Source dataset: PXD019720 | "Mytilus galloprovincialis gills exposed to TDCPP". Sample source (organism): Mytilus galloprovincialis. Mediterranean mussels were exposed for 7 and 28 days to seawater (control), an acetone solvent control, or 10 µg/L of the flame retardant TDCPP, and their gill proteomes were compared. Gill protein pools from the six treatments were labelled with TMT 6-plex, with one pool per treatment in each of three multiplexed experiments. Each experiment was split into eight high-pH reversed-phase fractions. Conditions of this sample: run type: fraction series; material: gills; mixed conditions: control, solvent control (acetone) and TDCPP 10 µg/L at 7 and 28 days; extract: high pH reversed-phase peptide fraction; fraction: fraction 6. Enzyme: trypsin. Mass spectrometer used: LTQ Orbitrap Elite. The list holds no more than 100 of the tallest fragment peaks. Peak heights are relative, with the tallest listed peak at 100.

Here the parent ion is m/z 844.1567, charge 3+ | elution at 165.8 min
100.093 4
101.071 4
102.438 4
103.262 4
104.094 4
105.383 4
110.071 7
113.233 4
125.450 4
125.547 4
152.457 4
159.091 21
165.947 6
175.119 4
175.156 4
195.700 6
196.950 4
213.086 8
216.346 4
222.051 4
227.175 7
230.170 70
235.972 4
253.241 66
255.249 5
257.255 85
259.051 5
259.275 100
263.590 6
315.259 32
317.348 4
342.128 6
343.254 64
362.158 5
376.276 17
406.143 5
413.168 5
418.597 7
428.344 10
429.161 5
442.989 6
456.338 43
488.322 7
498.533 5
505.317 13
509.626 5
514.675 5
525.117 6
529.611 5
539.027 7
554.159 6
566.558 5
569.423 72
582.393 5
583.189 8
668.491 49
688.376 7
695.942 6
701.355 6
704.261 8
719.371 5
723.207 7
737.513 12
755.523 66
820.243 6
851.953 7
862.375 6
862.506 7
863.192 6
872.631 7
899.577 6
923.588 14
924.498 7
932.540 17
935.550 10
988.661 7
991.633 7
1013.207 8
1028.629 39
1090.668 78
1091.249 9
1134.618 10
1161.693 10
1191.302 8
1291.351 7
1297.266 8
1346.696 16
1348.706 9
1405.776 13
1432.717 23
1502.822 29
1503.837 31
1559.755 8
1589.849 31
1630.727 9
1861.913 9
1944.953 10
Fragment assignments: y1 +K(tmt) = 376.28 | y2 +E = 505.32 | y5 +PMK(tmt) = 1090.67 | y8 +DEA = 1405.78 | y9 +P = 1502.82 | y10 +S = 1589.85 | b1 +(tmt)-I = 343.25 | b2 +I = 456.34 | b3 +L = 569.42 | b4 +V = 668.49 | b5 +S = 755.52 | b7 +WS = 1028.63 | b5-H2O = 737.51 | b6-H2O = 923.59 | a1 = 315.26 | a2 = 428.34 | internal PD = 213.09 | internal IL = 227.18 | internal PDE = 342.13 | internal PDEA = 413.17 | internal SPDE = 429.16 | imm(W) = 159.09 | intact tag = 230.17 | y9 iso1 = 1503.84
Leading candidate: (tmt)-IILVSWSPDEAPMK(tmt)EK(tmt) [near certain]
Modified residues: a TMT 6/10/11-plex tag on the N-terminus, a TMT 6/10/11-plex tag on K14 and a TMT 6/10/11-plex tag on K16; Calculated monoisotopic mass: 2529.4485 Da; Share of listed intensity explained: 51%